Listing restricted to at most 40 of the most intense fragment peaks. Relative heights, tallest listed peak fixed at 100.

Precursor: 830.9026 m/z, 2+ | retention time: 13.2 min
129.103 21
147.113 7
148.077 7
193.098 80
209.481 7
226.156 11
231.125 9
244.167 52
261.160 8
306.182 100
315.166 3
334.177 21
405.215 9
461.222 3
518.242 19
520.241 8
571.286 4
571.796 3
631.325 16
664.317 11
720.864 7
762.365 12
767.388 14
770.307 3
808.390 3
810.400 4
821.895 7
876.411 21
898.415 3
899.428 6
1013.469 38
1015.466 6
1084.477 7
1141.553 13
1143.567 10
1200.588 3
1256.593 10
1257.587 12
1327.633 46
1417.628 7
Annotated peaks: y1-H2O = 129.10 | y1 = 147.11 | a1 = 193.10 | y2-H2O = 226.16 | y2 = 244.17 | a2 = 306.18 | int ADK = 315.17 | b2 = 334.18 | b3 = 405.22 | y4 = 461.22 | y5 = 518.24 | b4 = 520.24 | y10^2 = 571.29 | y6 = 631.33 | y12^2 = 664.32 | y13^2 = 720.86 | y7 = 762.37 | b6-H2O = 767.39 | p-H2O^2 = 821.90 | y8 = 876.41 | y9 = 1013.47 | b9 = 1143.57 | b10 = 1200.59 | y11 = 1256.59 | y11+i = 1257.59 | y12 = 1327.63 | b12 = 1417.63
Shortlist:
  (cam)-YIADKHNMLGGC(cam)PK (confidence 85%)
Formula: C71H113N21O21S2 | Calculated monoisotopic mass: 1659.7861 Da | Error: +2.7 ppm | Share of listed intensity explained: 87% | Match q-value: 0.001 | Species: Schistosoma japonicum

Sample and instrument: The sample was prepared from Homo sapiens. Sample conditions: material: cell lysate GST pull-down; extract: GST affinity purification, tryptic peptides. The enzyme used for digestion was trypsin. Acquisition details: instrument Q Exactive, fragmentation HCD.